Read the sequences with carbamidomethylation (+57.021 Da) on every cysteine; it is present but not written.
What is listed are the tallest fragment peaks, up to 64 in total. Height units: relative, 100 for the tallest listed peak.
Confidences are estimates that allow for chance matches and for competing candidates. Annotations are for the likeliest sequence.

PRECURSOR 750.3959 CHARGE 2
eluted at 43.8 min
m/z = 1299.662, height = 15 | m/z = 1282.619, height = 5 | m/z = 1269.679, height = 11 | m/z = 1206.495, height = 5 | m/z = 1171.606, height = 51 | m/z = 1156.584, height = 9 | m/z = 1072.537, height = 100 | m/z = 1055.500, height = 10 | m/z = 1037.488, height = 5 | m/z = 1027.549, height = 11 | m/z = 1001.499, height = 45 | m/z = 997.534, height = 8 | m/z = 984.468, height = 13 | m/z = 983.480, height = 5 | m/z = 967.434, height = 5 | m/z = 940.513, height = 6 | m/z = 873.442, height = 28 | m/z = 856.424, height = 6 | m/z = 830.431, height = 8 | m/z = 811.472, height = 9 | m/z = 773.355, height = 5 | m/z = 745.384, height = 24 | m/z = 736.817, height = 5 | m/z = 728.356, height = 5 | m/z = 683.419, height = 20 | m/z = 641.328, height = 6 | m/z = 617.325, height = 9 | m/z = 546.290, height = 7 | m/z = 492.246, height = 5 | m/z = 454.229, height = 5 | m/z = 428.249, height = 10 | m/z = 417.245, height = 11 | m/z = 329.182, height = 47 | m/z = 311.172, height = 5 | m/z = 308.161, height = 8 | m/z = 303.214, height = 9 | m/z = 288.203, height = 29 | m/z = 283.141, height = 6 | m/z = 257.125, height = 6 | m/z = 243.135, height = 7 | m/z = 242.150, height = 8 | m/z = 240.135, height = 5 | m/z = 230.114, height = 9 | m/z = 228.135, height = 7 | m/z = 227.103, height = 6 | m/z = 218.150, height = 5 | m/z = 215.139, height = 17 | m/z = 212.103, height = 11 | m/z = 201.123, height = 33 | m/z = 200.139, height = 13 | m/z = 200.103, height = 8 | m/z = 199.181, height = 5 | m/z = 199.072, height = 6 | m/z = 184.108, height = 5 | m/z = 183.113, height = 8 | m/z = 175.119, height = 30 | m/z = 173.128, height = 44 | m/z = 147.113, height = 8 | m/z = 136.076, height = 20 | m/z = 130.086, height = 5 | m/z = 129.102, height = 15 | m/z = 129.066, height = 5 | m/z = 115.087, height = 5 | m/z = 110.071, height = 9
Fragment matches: 175.119 (y1 +R); 288.203 (y2 +L); 417.245 (y3 +E); 546.290 (y4 +E); 617.325 (y5 +A); 745.384 (y6 +Q); 873.442 (y7 +Q); 1001.499 (y8 +Q); 1072.537 (y9 +A); 1171.606 (y10 +V); 1299.662 (y11 +Q); 201.123 (b2 +SL); 329.182 (b3 +Q); 428.249 (b4 +V); 728.356 (y6-NH3); 983.480 (y8-H2O); 984.468 (y8-NH3); 492.246 (y8-H2O^2); 641.328 (y11-H2O^2); 183.113 (b2-H2O); 311.172 (b3-H2O); 173.128 (a2); 200.103 (AQ internal); 200.139 (QV-CO internal); 215.139 (EL-CO internal); 228.135 (QV internal); 242.150 (LQ internal); 243.135 (EL internal); 257.125 (QQ internal)
Candidate sequences:
- SLQVAQQQAEELR - 99%
Modified residues: none; Elemental formula: C62H106N20O23; Monoisotopic mass: 1498.7740 Da; Explained intensity: 68%; Cleavages seen: 11 of 12; Measured neutral mass: 1498.777 Da

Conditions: The sample under study is from Homo sapiens. The sample: clinical group: histologically normal; time: adult; material: retina; extract: basic reversed-phase peptide fractionation; method: basic reversed-phase fractionation, LTQ Orbitrap Elite; fraction: 23. Frag. method: HCD.